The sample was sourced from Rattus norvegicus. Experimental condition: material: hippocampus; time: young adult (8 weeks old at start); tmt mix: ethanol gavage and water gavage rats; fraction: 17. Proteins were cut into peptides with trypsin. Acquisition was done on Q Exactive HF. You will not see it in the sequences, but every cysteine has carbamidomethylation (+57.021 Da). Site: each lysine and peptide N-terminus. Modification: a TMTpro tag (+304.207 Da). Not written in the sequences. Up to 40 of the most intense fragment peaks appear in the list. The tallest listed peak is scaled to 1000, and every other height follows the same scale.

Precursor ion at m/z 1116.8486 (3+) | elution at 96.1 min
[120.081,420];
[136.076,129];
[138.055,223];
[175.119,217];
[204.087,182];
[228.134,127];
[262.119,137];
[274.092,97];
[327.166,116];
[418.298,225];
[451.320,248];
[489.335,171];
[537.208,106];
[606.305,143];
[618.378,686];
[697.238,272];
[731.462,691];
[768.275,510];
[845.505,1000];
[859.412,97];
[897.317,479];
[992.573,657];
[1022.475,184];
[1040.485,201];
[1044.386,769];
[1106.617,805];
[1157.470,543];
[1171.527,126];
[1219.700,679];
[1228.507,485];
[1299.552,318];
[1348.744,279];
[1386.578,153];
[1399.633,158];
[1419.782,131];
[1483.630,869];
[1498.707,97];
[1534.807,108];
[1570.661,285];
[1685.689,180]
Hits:
1. IAEINFNIEADEDSPSAALFEACCSDR, 0.99
Modifications: only the fixed ones
Formula: C135[13C]7H219N35[15N]2O52S2
Calculated mass: 3347.5247 Da
Mass error: -0.2 ppm
Bond coverage: 24 of 26
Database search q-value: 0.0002
Taxon: Rattus norvegicus
Fragment ions:
120.081: imm(F)
175.119: y1
228.134: internal-IN
262.119: internal-NF
327.166: internal-PSAA
418.298: b1
489.335: b2
537.208: y4
618.378: b3
697.238: y5
731.462: b4
768.275: y6
845.505: b5
897.317: y7
992.573: b6
1044.386: y8
1106.617: b7
1157.470: y9
1219.700: b8
1228.507: y10
1299.552: y11
1348.744: b9
1386.578: y12
1419.782: b10
1483.630: y13
1534.807: b11
1570.661: y14
1685.689: y15